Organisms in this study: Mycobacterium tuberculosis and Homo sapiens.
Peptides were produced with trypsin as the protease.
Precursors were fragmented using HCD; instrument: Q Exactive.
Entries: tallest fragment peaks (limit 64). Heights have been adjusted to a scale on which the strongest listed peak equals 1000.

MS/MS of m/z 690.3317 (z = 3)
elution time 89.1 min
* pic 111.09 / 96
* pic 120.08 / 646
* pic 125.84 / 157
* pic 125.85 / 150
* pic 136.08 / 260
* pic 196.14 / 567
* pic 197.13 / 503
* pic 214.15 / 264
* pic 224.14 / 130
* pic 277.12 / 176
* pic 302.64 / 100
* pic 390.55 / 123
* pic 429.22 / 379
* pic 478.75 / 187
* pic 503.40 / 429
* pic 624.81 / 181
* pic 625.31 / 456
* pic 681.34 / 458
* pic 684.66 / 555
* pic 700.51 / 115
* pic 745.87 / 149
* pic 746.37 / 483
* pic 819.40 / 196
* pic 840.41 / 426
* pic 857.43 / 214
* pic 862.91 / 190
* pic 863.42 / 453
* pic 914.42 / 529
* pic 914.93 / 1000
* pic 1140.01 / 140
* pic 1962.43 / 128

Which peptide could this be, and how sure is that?
1) QLCSFEIYEVPWENRR, probability 99%

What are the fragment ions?
immonium F 120.08, immonium Y 136.08, int(VP) 197.13, a2 214.15, b2-18 224.14, int(FE) 277.12, y6^2 429.22, y7^2 478.75, y9^2 624.81, y10^2 681.34, parent-17^3 684.66, y11^2 745.87, y12^2 819.40, y6-17 840.41, y6 857.43, y13^2 862.91, y14^2 914.42

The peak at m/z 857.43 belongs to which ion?
The peak at m/z 857.43 belongs to y6, i.e. the last 6 residues (PWENRR), charge 1+.

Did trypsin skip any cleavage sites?
1 skipped, after R15.